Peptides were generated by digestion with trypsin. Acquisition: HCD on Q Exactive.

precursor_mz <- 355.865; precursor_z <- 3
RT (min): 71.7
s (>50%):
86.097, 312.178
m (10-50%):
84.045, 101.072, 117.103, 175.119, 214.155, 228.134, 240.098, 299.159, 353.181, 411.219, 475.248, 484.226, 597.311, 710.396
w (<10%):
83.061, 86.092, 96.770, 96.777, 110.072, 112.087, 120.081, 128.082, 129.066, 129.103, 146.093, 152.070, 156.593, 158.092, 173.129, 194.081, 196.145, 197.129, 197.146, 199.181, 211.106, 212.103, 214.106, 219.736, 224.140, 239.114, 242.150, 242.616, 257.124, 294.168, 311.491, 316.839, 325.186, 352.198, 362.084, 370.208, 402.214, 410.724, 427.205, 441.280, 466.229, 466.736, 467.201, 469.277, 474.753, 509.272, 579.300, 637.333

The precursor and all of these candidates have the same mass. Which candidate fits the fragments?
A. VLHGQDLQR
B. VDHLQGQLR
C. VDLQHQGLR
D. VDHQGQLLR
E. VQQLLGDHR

VQQLLGDHR (E).

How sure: 99%
Annotated peaks:
imm. Q-NH3 84.045
imm. L/I 86.097
imm. Q 101.072
imm. H 110.072
imm. R-NH3 112.087
y2²⁺ 156.593
y1-NH3 158.092
y1 175.119
b2-NH3 211.106
y3²⁺ 214.106
int(QL-CO) 214.155
b2 228.134
int(QL) 242.150
y4²⁺ 242.616
int(QQ) 257.124
y2-H2O 294.168
y5²⁺ 299.159
y2 312.178
int(QQL) 370.208
y7-H2O²⁺ 410.724
y7-NH3²⁺ 411.219
y3 427.205
a4 441.280
y4-NH3 467.201
b4 469.277
y8-H2O²⁺ 474.753
y8-NH3²⁺ 475.248
y4 484.226
y5-H2O 579.300
y5 597.311
y6 710.396